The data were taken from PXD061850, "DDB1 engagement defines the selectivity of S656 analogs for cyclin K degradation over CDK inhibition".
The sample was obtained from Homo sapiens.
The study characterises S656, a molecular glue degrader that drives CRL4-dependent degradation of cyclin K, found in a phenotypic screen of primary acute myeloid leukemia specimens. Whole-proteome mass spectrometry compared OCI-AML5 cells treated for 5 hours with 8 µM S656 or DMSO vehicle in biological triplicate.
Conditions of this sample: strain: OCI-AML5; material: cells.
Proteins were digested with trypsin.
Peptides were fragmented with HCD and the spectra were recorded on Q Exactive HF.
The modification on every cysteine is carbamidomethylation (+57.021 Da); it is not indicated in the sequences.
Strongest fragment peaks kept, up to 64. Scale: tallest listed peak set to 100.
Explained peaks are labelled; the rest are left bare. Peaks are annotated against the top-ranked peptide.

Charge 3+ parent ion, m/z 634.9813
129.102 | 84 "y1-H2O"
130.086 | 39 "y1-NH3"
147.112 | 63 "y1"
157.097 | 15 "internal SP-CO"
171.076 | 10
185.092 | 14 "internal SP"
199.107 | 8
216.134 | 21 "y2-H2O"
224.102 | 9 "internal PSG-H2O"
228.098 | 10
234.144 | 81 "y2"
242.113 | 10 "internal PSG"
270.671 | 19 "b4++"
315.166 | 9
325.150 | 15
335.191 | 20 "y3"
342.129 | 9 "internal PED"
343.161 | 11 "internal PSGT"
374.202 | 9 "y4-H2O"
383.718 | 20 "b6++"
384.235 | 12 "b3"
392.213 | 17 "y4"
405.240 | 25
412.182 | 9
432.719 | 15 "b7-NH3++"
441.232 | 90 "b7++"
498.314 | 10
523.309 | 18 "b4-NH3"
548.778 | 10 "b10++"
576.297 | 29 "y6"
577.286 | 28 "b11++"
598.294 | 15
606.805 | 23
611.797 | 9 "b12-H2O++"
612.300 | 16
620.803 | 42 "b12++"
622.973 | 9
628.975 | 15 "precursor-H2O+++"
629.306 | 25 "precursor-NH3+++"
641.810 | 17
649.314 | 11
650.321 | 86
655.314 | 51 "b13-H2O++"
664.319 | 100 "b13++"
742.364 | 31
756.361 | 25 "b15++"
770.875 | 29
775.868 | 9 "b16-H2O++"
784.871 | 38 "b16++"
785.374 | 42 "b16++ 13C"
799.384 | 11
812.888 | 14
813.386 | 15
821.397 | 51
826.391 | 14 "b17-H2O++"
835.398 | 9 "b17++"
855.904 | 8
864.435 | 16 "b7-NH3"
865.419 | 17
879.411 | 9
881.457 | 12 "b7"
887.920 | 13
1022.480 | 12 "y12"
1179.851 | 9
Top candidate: RVQRPEDASGGSSPSGTSK, very strong
Modifications: none | Molecular formula: C75H127N27O31 | Monoisotopic mass: 1901.9191 Da | Bond coverage: 12 of 18 | Taxon: Homo sapiens | Precursor neutral mass: 1901.922 Da | Residues the ladder does not order: R1-Q3, P5-E6, A8-G10, P14-S15